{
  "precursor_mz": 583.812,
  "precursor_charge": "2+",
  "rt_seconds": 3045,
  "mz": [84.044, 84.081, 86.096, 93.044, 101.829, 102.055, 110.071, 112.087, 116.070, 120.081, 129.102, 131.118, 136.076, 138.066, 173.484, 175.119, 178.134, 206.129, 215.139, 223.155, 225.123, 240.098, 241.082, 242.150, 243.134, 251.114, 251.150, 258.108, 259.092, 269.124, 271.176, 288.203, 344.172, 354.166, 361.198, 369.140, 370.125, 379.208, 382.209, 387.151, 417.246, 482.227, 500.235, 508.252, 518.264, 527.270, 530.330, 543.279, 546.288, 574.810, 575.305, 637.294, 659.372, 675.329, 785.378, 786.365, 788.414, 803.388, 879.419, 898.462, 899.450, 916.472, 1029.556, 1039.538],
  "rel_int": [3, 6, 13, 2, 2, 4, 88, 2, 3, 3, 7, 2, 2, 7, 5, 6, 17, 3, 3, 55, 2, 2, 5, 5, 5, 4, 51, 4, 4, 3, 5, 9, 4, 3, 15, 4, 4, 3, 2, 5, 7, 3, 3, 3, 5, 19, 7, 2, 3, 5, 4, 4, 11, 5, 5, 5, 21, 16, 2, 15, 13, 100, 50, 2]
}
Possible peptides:
1) HLQEELERL (99%)
Matched intensity: 78%
Bond coverage: 8 of 8
Taxon: Homo sapiens
Peak labels:
y2	288.203
y3	417.246
y4	530.330
y5	659.372
y6	788.414
y7	916.472
y8	1029.556
b2	251.150
b3	379.208
b4	508.252
b5	637.294
b7	879.419
b8(2+)	518.264
y2-NH3	271.176
y7-H2O	898.462
y7-NH3	899.450
b3-H2O	361.198
a2	223.155
p-H2O(2+)	574.810
internal EL-CO	215.139
internal EL-H2O	225.123
internal QE-H2O	240.098
internal EE-H2O	241.082
internal LQ	242.150
internal EL	243.134
internal QE	258.108
internal EE	259.092
internal QEE-H2O	369.140
internal QEE	387.151
internal LQEE	500.235
immonium E-H2O	84.044
immonium L/I	86.096
immonium E	102.055
immonium H	110.071
immonium R-NH3	112.087

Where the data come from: Sample: Homo sapiens. Protease treatment was omitted before the peptides were measured. Precursors were fragmented using HCD; instrument: Orbitrap Fusion.